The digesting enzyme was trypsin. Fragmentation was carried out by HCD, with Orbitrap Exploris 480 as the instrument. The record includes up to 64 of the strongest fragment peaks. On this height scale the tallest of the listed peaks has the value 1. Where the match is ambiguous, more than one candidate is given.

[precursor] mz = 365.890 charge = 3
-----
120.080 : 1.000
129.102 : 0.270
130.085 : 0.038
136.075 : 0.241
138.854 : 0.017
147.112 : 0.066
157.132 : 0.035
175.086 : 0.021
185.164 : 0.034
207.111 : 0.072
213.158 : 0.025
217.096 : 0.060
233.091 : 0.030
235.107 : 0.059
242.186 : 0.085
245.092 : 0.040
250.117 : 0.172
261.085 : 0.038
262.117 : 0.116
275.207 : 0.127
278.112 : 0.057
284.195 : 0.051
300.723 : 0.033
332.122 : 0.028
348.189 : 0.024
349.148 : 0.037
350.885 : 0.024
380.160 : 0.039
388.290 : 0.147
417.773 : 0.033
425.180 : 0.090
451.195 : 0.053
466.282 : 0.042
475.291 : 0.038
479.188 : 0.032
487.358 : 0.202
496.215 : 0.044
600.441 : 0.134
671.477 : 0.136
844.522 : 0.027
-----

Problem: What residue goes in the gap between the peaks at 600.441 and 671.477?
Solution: Observed difference: 71.036. Matching residue: alanine (A). Residue mass: 71.037.

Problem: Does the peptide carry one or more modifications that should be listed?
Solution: No, there is none to report.

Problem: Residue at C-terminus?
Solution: K (lysine).

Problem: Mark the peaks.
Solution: 120.080 -> immonium F, 129.102 -> y1-H2O, 130.085 -> y1-NH3, 136.075 -> immonium Y, 147.112 -> y1, 185.164 -> int. IV-CO, 207.111 -> int. YA-CO, 213.158 -> int. IV, 235.107 -> int. YA, 242.186 -> int. LK, 245.092 -> b2-NH3, 250.117 -> int. NY-CO, 262.117 -> b2, 275.207 -> y2, 278.112 -> int. NY, 284.195 -> int. AIV, 300.723 -> y5(2+), 348.189 -> int. YAI, 349.148 -> int. NYA, 388.290 -> y3, 417.773 -> y7(2+), 425.180 -> b3, 466.282 -> y8-NH3(2+), 479.188 -> b4-NH3, 487.358 -> y4, 496.215 -> b4, 600.441 -> y5, 671.477 -> y6

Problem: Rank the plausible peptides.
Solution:
  FNYAIVLKK (0.99)

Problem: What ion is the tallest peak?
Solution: m/z 120.080 represents immonium F, namely the immonium ion of phenylalanine.